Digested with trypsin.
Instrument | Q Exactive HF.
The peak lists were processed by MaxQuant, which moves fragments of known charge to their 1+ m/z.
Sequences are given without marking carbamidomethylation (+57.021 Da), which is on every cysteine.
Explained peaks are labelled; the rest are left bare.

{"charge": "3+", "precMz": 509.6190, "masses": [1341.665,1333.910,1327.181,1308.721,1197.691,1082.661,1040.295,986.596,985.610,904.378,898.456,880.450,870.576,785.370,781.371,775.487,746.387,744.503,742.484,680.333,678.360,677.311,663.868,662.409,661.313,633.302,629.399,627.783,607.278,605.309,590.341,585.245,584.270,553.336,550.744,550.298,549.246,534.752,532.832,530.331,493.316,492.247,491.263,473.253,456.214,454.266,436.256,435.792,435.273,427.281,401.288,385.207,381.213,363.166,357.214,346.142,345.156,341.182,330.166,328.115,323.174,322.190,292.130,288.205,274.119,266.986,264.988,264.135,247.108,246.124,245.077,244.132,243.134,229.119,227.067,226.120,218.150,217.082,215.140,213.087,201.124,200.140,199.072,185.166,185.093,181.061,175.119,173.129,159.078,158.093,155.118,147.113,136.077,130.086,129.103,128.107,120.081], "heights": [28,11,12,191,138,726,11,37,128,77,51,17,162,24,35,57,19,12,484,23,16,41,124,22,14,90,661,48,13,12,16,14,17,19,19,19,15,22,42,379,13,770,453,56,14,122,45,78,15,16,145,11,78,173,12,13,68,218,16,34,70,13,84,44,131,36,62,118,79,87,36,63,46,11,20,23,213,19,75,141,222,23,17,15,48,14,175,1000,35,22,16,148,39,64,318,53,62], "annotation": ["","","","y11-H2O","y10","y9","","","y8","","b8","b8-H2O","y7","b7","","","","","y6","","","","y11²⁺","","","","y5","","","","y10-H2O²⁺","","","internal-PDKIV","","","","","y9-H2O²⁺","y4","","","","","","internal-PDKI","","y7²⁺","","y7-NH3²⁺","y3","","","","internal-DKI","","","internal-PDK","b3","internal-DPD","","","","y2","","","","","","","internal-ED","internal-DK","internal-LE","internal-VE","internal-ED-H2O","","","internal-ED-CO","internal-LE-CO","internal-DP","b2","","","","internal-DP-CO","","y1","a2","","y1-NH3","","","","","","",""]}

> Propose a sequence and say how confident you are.
1) SLEDPDKIVELLR | 0.99

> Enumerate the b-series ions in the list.
b2, b3, b7 and b8.

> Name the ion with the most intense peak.
The peak at m/z 173.129 is a2: the first 2 residues (SL), charge 1+, minus CO.

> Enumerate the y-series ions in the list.
y1, y2, y3, y4, y5, y6, y7, y8, y9, y10 and y11.